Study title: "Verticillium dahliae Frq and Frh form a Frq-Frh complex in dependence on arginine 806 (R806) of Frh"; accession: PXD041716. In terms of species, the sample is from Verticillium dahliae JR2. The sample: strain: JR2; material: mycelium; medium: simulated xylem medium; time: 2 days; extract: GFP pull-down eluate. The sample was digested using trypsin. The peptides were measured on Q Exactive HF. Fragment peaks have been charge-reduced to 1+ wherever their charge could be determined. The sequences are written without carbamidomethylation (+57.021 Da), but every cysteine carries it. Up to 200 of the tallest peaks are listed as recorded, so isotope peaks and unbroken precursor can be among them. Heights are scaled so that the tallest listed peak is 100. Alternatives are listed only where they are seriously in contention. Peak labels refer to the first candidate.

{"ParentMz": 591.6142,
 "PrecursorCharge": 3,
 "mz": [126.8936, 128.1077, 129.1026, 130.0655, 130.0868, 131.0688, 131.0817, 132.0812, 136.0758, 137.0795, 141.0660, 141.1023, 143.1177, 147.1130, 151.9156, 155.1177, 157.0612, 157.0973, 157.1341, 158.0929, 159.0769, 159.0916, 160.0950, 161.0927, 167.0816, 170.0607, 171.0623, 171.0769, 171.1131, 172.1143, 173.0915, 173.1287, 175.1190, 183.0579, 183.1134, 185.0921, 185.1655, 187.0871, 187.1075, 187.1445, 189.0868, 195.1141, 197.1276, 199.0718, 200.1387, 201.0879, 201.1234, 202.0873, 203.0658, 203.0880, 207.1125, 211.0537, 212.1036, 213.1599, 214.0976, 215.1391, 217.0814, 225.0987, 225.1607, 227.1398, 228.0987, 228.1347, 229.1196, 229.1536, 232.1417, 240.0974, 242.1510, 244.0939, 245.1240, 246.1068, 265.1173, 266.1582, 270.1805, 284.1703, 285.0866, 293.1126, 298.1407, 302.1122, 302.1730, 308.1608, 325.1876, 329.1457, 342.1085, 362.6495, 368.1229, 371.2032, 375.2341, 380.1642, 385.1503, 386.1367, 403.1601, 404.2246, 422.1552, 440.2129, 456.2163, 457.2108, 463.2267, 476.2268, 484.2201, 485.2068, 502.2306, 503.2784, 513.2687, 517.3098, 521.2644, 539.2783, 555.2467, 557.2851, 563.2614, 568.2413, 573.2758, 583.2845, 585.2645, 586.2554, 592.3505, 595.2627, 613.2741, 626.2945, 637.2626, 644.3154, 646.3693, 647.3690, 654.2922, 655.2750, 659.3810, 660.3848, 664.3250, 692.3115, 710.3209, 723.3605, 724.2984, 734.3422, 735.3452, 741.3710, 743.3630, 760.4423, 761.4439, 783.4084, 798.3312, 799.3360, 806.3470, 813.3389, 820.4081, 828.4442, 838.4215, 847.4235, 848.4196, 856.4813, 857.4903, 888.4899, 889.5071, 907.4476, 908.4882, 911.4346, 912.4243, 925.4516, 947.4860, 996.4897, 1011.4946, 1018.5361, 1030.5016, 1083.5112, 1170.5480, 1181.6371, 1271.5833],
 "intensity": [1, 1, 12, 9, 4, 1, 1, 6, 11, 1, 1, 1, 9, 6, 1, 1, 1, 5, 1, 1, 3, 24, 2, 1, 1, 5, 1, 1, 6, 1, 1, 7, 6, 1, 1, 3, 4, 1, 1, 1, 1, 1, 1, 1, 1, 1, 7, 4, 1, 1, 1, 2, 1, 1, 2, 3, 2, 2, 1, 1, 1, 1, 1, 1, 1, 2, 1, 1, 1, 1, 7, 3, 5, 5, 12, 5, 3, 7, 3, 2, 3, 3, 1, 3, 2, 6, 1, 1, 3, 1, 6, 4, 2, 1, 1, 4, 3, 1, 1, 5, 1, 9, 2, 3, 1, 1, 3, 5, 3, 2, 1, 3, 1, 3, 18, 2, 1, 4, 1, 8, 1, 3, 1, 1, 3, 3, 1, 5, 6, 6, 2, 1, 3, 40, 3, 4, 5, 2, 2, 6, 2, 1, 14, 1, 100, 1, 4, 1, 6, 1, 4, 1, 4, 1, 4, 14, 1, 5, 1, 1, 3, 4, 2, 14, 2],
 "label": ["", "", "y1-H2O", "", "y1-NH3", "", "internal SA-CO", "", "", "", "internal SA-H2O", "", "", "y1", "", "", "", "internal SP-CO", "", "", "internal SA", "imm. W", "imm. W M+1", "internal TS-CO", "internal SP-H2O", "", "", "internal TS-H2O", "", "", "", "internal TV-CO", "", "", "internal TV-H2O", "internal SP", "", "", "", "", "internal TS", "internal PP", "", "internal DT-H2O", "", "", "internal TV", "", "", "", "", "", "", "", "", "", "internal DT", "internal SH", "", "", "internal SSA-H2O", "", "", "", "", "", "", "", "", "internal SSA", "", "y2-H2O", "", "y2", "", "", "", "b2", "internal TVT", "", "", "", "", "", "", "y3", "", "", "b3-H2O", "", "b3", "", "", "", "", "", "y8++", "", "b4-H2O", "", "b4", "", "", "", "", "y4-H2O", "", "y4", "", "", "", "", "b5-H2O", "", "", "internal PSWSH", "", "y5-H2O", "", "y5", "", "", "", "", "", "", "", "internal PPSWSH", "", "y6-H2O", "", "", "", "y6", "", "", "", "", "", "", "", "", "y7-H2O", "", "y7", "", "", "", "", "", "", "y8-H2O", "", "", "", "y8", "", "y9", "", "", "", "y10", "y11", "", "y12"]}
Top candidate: WDTVTSSASPPSWSHK
Confidence in the match: confident, 99%
Modifications: none
Precursor error: +2.4 ppm
Intensity explained: 52%
Bond coverage: 14 of 15
Order not shown by the fragments: W1-D2